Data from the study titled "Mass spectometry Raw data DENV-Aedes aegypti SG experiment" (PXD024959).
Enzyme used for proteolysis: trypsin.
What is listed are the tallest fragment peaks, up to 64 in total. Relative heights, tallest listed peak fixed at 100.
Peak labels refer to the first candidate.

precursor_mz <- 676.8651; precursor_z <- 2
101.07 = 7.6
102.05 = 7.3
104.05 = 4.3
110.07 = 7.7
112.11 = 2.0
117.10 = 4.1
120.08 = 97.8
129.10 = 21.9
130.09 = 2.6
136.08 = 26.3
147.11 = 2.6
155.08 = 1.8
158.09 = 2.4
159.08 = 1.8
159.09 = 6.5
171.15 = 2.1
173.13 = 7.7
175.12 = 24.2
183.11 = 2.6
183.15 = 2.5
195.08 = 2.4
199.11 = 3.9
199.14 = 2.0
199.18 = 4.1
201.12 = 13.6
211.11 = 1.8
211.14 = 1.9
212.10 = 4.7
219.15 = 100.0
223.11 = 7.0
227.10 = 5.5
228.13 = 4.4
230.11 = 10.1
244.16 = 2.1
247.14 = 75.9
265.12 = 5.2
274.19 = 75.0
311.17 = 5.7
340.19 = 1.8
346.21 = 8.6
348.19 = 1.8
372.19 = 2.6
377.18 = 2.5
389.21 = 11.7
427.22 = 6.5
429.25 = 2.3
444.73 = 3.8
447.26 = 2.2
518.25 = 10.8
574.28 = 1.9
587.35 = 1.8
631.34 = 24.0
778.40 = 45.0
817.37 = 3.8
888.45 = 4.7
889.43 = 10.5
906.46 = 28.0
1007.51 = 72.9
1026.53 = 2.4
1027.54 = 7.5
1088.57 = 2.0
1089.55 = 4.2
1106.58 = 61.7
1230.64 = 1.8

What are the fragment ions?
101.07 Imm-Q
102.05 Imm-E
120.08 Imm-F
158.09 y1-NH3
171.15 int(VV-CO)
173.13 int(VT-CO)
175.12 y1
183.11 int(VT-H2O)
199.14 int(VV)
201.12 int(VT)
212.10 int(TQ-H2O)
219.15 a2
230.11 int(TQ)
247.14 b2
274.19 y2
346.21 b3
372.19 y3-NH3
377.18 int(TQF)
389.21 y3
429.25 b4-H2O
444.73 y7-H2O++
447.26 b4
518.25 y4
631.34 y5
778.40 y6
888.45 y7-H2O
889.43 y7-NH3
906.46 y7
1007.51 y8
1088.57 y9-H2O
1089.55 y9-NH3
1106.58 y9

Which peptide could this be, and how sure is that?
FVVTQFLEDVR, confident

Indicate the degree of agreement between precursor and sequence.
Referenced to the computed m/z of 676.8641, the error is +1.5 ppm.